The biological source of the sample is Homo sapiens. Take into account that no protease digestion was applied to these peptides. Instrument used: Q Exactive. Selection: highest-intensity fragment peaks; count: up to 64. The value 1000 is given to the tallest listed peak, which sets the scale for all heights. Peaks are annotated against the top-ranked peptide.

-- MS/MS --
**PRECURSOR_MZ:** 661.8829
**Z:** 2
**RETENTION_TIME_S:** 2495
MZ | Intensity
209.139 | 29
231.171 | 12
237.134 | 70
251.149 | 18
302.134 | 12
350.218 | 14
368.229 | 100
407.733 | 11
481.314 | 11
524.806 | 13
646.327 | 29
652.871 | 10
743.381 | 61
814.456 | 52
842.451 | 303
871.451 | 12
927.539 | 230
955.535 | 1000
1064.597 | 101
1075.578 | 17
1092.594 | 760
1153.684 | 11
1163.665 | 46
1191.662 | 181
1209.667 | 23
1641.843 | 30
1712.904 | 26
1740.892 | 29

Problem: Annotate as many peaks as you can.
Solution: 231.171 y2, 368.229 y3, 481.314 y4, 646.327 b6, 743.381 b7, 842.451 b8, 955.535 b9, 1092.594 b10, 1191.662 b11, 350.218 y3-H2O, 814.456 a8, 927.539 a9, 1064.597 a10, 1163.665 a11, 652.871 parent-H2O²⁺, 209.139 internal HV-CO, 237.134 internal HV, 251.149 internal IH

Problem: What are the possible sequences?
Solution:
  APRYSAPVIHVL (very high)